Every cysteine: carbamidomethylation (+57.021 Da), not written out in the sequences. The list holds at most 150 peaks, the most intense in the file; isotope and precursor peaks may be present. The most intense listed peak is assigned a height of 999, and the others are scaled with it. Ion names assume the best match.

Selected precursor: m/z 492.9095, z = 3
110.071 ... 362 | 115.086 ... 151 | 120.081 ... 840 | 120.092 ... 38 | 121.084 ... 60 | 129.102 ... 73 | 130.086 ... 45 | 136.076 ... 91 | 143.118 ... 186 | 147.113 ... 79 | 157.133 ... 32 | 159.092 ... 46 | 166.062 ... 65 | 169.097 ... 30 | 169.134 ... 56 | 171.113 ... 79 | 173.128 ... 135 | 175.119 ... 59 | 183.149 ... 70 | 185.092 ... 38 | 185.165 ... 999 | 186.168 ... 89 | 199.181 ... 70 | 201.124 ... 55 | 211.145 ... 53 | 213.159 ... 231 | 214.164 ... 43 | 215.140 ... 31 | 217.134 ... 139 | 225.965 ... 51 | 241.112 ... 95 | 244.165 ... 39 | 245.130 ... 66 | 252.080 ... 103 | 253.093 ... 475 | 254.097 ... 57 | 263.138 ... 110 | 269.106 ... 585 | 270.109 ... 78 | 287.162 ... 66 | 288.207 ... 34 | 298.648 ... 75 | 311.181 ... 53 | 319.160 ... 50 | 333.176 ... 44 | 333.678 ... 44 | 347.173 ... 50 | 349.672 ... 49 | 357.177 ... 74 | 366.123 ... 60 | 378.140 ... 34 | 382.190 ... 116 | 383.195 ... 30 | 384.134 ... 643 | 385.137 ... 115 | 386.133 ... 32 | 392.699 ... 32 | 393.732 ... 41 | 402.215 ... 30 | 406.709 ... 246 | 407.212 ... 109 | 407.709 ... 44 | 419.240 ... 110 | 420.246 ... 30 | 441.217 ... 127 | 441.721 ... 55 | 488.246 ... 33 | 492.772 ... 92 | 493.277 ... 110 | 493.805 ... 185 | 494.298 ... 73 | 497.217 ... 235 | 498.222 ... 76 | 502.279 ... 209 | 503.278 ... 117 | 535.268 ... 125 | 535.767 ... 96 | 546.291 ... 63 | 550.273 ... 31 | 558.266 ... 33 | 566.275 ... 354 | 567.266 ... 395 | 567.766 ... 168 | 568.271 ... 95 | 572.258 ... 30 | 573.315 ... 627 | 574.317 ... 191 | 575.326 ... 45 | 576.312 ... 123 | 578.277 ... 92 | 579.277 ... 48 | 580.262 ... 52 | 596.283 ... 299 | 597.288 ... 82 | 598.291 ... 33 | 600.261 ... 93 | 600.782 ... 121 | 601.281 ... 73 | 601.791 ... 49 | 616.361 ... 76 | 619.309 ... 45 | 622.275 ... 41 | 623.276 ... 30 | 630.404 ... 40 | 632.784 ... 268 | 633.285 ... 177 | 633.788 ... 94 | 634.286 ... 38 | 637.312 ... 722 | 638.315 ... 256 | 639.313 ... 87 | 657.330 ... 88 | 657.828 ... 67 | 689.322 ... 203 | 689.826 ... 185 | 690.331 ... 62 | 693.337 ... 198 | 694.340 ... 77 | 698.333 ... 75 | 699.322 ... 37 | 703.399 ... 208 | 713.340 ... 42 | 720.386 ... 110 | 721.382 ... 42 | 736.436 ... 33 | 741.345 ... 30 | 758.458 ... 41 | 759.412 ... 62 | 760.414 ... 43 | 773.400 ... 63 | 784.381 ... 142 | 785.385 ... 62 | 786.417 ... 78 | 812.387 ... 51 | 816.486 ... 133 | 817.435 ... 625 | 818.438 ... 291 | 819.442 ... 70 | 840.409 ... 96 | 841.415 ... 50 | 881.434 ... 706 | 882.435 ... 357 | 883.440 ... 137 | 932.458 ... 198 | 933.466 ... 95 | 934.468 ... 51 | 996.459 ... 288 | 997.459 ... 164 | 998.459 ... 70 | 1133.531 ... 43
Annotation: y2 +PF = 263.138 | y3 +R = 419.240 | y4 +M(+15.99) = 566.275 | y5 +A = 637.312 | y5^2 = 319.160 | y6 +F = 784.381 | y6^2 = 392.699 | y7 +P = 881.434 | y7^2 = 441.217 | y8 +D = 996.459 | y9 +H = 1133.531 | y9^2 = 567.266 | y10^2 +M = 632.784 | y11^2 +I = 689.322 | b2 +VI = 213.159 | b5 +MHD = 596.283 | b5^2 = 298.648 | b6 +P = 693.337 | b6^2 = 347.173 | b7 +F = 840.409 | y2-H2O = 245.130 | y3-NH3 = 402.215 | y4-CH4SO = 502.279 | y5-CH4SO = 573.315 | y5-CH4SO^2 = 287.162 | y6-CH4SO = 720.386 | y7-CH4SO = 817.435 | y8-CH4SO = 932.458 | y9-CH4SO^2 = 535.268 | y9-H2O^2 = 558.266 | y10-CH4SO^2 = 600.782 | y11-CH4SO^2 = 657.330 | b5-H2O = 578.277 | a2 = 185.165 | int(MH-CO) = 241.112 | int(HD) = 253.093 | int(MH) = 269.106 | int(IMH) = 382.190 | int(MHD) = 384.134 | int(IMHD) = 497.217 | Imm-H = 110.071 | Imm-F = 120.081 | Imm-F 13C = 121.084 | a2 13C = 186.168 | b2 13C = 214.164 | int(HD) 13C = 254.097 | int(MH) 13C = 270.109 | int(IMH) 13C = 383.195 | int(MHD) 13C = 385.137 | y3 13C = 420.246 | y7^2 13C = 441.721 | int(IMHD) 13C = 498.222 | y4-CH4SO 13C = 503.278 | y9-CH4SO^2 13C = 535.767 | y9^2 13C = 567.766 | y9^2 13C2 = 568.271 | y5-CH4SO 13C = 574.317 | y5-CH4SO 13C2 = 575.326 | b5-H2O 13C = 579.277 | b5 13C = 597.288 | b5 13C2 = 598.291 | y10-CH4SO^2 13C = 601.281 | y10^2 13C = 633.285 | y10^2 13C2 = 633.788 | y10^2 13C3 = 634.286 | y5 13C = 638.315 | y5 13C2 = 639.313 | y11-CH4SO^2 13C = 657.828 | y11^2 13C = 689.826 | y11^2 13C2 = 690.331 | b6 13C = 694.340 | y6 13C = 785.385 | y7-CH4SO 13C = 818.438 | y7-CH4SO 13C2 = 819.442 | b7 13C = 841.415 | y7 13C = 882.435 | y7 13C2 = 883.440 | y8-CH4SO 13C = 933.466 | y8-CH4SO 13C2 = 934.468 | y8 13C = 997.459 | y8 13C2 = 998.459
Peptide: VIMHDPFAM(+15.99)RPF - 0.99
PTMs: oxidation on M9; Share of listed intensity explained: 76%; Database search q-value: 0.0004; Peptide ends: one end was not made by the enzyme

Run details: Sample: Scophthalmus maximus. Sample details: material: liver lipid droplets; time: 48 hours post-injection; treatment: PBS injection (control). Proteolytic enzyme: trypsin. Mass spectrometer: Q Exactive HF. Fragmentation method: HCD.